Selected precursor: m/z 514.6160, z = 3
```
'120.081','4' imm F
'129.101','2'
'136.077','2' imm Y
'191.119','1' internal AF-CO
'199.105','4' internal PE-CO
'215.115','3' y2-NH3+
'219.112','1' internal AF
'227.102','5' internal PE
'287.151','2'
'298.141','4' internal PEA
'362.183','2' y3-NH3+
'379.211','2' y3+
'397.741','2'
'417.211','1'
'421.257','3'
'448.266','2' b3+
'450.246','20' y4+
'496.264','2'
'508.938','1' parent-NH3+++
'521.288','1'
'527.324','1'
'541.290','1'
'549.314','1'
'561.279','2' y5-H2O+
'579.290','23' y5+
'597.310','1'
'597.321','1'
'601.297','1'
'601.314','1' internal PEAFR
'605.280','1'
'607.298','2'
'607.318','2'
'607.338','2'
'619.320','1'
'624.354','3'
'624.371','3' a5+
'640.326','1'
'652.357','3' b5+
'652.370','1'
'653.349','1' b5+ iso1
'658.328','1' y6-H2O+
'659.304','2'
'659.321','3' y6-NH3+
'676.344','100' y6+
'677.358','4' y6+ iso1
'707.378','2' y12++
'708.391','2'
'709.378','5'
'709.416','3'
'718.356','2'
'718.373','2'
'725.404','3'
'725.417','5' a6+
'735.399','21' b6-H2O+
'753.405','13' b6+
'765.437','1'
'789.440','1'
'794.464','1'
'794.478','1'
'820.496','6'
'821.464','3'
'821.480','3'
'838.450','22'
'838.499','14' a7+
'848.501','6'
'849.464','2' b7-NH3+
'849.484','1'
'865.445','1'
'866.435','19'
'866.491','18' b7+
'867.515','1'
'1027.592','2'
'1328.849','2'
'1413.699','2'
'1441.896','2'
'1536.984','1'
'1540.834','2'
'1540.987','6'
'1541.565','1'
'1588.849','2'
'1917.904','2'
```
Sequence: KYRGFTIPEAFRG (99%)
Modifications: none
Formula: C72H108N20O18
Theoretical neutral mass: 1540.8150 Da
Error: +7.2 ppm
Matched intensity: 65%
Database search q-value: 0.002
Precursor neutral mass: 1540.826 Da
Order taken from the database: Y2-R3, G4-F5, F11-G13

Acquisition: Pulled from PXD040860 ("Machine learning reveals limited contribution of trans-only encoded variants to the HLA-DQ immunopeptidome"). The sample was taken from Homo sapiens. Experimental condition: run type: fraction series; strain: IHW09061; material: HLA-homozygous B lymphoblastoid cells; medium: RPMI with 15% fetal bovine serum and sodium pyruvate; extract: HLA-DQ-bound peptides (SPVL3 antibody affinity eluate); fraction: RP-HPLC fraction 22. No protease step here; the peptides were measured undigested. The peptides were measured on TripleTOF 5600.